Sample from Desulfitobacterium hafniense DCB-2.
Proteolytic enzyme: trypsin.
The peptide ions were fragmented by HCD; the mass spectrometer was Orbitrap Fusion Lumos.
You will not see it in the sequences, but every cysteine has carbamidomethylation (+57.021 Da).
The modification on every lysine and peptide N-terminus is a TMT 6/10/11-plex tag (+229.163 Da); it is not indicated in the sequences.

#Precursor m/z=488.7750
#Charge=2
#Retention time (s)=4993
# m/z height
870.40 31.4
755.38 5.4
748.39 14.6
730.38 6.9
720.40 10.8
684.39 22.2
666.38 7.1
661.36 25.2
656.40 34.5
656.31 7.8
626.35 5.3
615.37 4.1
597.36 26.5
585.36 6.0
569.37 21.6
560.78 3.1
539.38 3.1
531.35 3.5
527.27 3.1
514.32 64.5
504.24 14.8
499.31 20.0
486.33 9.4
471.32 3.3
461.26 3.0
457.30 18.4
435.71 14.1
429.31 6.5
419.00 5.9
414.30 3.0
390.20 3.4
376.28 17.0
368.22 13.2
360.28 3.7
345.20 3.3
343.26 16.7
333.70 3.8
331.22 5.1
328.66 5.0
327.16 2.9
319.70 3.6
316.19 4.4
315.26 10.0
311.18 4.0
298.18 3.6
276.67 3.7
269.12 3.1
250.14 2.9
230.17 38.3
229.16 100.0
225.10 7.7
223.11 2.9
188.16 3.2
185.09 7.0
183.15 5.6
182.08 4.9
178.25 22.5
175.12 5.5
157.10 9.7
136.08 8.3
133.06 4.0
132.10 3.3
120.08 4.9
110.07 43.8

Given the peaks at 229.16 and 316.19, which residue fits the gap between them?
Gap 87.03: serine (S), residue mass 87.03.

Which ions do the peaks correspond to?
y_1 +L at 132.10, y_2 +P at 229.16, y_3 +S at 316.19, b_1 +L at 343.26, b_2 +N at 457.30, b_3 +G at 514.32, b_4 +M[Oxidation] at 661.36, b_5 +S at 748.39, y_3-H2O at 298.18, b_4-CH4SO at 597.36, b_5-CH4SO at 684.39, b_5-H2O at 730.38, a_1 at 315.26, a_2 at 429.31, a_3 at 486.33, a_5 at 720.40, whole tag at 230.17

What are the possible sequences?
#1 LNGM[Oxidation]SPL 0.99

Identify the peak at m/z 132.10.
That's y_1 at m/z 132.10, in other words the last residue (L), charge 1+.